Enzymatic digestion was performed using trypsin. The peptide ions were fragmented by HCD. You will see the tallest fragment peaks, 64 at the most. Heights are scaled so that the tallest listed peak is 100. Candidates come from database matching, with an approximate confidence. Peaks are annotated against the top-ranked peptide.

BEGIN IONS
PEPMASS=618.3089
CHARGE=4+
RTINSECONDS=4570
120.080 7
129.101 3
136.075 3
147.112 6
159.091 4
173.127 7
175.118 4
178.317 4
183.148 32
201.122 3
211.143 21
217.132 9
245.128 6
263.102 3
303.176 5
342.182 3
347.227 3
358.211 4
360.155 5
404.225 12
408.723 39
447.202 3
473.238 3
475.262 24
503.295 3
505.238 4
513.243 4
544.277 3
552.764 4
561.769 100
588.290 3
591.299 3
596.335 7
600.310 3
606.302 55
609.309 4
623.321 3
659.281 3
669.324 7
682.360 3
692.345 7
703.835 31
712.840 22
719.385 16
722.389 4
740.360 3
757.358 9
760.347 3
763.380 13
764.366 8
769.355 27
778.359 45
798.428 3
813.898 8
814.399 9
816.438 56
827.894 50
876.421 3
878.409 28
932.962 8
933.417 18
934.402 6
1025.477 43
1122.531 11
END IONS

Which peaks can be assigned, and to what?
y1 175.118 | y3 303.176 | y4 404.225 | y5 475.262 | y6 606.302 | y7 719.385 | y8 816.438 | y8(2+) 408.723 | b3 447.202 | b5 659.281 | b11(2+) 669.324 | b12(2+) 712.840 | b13(2+) 778.359 | b14(2+) 827.894 | b15(2+) 876.421 | b16(2+) 932.962 | y6-H2O 588.290 | y8-H2O 798.428 | b12-H2O(2+) 703.835 | b13-H2O(2+) 769.355 | internal LS-CO 173.127 | internal PL-CO 183.148 | internal LS 201.122 | internal PL 211.143 | internal PIM 342.182 | internal PPPLSM 623.321 | imm Y 136.075 | imm W 159.091

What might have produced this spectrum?
YPWPDHHPPPLSMVPIMATGAR (99%)